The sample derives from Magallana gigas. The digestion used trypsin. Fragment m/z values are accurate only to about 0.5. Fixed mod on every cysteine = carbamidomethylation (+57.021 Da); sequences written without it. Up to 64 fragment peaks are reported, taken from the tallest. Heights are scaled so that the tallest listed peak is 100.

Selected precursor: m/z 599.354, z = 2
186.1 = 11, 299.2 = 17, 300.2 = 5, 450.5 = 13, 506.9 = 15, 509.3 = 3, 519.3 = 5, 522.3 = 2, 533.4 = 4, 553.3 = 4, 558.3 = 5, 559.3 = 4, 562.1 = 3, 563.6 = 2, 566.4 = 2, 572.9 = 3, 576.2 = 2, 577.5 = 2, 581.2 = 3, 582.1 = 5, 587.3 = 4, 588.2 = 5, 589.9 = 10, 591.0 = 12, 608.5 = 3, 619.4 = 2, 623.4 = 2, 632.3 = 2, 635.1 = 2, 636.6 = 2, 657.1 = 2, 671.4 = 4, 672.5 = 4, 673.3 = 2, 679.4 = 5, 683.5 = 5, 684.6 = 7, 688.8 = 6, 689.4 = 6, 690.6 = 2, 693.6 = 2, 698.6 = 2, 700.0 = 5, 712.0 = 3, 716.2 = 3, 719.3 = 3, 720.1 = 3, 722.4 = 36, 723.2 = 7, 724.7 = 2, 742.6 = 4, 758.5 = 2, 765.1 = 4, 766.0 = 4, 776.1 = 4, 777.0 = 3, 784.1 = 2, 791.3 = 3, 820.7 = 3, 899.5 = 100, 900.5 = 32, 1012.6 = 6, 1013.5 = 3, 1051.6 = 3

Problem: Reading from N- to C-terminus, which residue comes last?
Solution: Lysine [K].

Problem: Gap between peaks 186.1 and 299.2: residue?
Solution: That is a gap of 113.1, so it matches leucine or isoleucine (L/I) (residue mass 113.1).

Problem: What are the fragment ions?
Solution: 519.3 y4, 689.4 y6 +GL, 899.5 y8 +PL, 450.5 y8 2+, 1012.6 y9 +I, 506.9 y9 2+, 186.1 b2 +GQ, 299.2 b3 +I, 509.3 b5 +PL, 566.4 b6 +G, 679.4 b7 +L, 1051.6 b10 +CVL, 671.4 y6-H2O, 672.5 y6-NH3, 589.9 p-H2O 2+, 673.3 y6-NH3 isotope, 690.6 y6 isotope, 900.5 y8 isotope, 1013.5 y9 isotope

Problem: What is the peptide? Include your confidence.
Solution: GQIPLGLCVLK (prob. 99%)

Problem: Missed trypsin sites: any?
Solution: None were missed.